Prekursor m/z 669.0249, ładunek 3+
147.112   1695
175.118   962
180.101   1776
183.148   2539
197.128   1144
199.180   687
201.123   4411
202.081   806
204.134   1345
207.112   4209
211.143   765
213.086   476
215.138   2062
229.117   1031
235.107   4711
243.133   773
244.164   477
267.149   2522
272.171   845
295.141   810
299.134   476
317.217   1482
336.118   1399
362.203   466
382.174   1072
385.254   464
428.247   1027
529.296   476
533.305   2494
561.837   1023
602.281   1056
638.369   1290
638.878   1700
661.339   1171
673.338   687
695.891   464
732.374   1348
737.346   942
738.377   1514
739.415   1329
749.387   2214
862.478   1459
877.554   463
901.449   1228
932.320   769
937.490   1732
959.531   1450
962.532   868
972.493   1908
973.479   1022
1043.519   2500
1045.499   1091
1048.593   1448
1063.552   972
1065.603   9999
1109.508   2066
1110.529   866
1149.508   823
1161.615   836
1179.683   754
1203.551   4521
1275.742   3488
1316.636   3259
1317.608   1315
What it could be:
#1 YAFFSNPIPVRPSPDLGK: 0.90
PTMs: none | Precursor error: +3.0 ppm | Explained intensity: 32% | Bonds covered: 8 of 17 | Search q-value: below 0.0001 | Protein match: ABCC9 (MEDL_63828, A0A8S3VBW3)
Peak annotations: 147.11 is y1+, 204.13 is y2+, 317.22 is y3+, 529.30 is y5+, 1065.60 is y10+, 533.31 is y10++, 1275.74 is y12+, 638.37 is y12++, 235.11 is b2+, 382.17 is b3+, 207.11 is a2+, 299.13 is int SNP

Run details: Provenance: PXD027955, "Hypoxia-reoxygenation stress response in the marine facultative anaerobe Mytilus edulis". Species: Mytilus edulis. Sample details: material: digestive gland mitochondria; extract: phosphoprotein enrichment; treatment: hypoxia-reoxygenation (10 min anoxia, 15 min reoxygenation). Proteins were subjected to digestion with trypsin. Spectra were acquired on Q Exactive.